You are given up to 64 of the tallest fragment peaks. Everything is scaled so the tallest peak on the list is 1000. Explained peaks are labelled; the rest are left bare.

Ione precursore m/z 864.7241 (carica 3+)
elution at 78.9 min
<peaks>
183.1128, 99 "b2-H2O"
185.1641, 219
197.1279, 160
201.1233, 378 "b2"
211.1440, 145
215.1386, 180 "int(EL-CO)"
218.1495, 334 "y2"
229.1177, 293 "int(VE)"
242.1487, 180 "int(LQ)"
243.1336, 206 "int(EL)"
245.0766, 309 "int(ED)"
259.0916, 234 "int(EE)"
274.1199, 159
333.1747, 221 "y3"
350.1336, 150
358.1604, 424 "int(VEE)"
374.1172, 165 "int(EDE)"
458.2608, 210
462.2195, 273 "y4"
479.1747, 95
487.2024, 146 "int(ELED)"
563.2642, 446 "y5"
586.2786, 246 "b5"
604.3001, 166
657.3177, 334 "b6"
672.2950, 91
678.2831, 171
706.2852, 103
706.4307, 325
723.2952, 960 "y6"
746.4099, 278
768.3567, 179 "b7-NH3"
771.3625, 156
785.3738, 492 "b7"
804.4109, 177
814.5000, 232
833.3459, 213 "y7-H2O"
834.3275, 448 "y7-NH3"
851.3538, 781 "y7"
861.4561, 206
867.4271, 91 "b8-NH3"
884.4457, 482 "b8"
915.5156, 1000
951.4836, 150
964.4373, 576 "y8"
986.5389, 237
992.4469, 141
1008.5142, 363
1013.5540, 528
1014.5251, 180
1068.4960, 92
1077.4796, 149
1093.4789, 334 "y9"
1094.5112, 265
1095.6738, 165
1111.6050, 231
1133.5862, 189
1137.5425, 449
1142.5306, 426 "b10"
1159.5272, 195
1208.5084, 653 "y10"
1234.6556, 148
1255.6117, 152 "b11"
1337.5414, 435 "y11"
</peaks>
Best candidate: ISEQQAQVEELEDELQC(+57.02)TEDAK, secure, 99%
PTMs: carbamidomethylation on C17
Monoisotopic mass: 2591.1545 Da
Error: -1.5 ppm
Explained intensity: 59%
Backbone bonds with an ion: 16 of 21
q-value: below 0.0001
Order not fixed by the main ion series: I1-S2, E3-Q5, A21-K22

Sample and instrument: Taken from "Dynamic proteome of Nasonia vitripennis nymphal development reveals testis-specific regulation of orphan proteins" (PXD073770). Organism: Nasonia vitripennis. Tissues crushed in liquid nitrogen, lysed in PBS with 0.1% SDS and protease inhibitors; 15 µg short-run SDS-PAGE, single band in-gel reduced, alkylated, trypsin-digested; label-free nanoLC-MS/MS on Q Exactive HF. Enzyme used for proteolysis: trypsin. The mass spectrometer was Q Exactive HF.